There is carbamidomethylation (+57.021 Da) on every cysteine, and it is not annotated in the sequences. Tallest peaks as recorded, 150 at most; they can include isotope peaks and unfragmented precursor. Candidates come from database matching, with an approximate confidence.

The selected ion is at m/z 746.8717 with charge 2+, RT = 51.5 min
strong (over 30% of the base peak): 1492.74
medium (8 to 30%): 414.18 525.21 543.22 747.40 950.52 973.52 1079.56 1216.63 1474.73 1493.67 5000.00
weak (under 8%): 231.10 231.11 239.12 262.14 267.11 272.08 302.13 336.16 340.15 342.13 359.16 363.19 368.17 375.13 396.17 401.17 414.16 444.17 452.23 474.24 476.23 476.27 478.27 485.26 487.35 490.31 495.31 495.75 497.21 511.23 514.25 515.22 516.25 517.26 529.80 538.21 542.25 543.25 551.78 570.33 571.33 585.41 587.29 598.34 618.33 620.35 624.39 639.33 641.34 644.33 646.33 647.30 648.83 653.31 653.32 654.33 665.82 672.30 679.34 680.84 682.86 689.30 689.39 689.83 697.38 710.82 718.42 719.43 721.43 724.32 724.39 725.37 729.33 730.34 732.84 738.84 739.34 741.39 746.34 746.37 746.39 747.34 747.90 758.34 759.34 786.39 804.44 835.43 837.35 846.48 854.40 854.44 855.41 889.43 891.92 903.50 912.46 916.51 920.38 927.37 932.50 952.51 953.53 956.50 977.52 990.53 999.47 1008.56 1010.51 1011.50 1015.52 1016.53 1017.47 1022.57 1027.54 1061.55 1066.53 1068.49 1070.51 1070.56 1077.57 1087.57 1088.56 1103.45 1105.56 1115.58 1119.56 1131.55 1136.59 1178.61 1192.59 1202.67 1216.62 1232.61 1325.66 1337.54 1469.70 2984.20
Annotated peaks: 262.14 [y2], 363.19 [y3], 476.27 [y4], 639.33 [y5], 950.52 [y8], 1079.56 [y9], 1216.62 [y10], 414.18 [b3], 543.22 [b4], 854.40 [b7], 1017.47 [b8], 932.50 [y8-18], 1061.55 [y9-18], 396.17 [b3-18], 525.21 [b4-18], 368.17 [b6-18(2+)], 999.47 [b8-18], 1492.74 [precursor], 511.23 [internal-FHEP], 689.39 [internal-PLTYLT], 855.41 [b7+i]
Candidate sequences:
#1 EFHEPLTYLTDK (0.99)
PTMs: none
Theoretical neutral mass: 1491.7246 Da
Mass error: +2.9 ppm
Share of listed intensity explained: 40%
Neutral mass: 1491.729 Da

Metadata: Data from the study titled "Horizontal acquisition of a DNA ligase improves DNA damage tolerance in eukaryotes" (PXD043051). Sample organism: Adineta vaga. Soluble protein extraction by Dounce lysis, dialysis, FASP tryptic digestion, nanoUHPLC (C18 25 cm) on timsTOF Pro (Bruker) nanoLC-MS/MS. The proteins underwent trypsin digestion. Spectra from timsTOF Pro.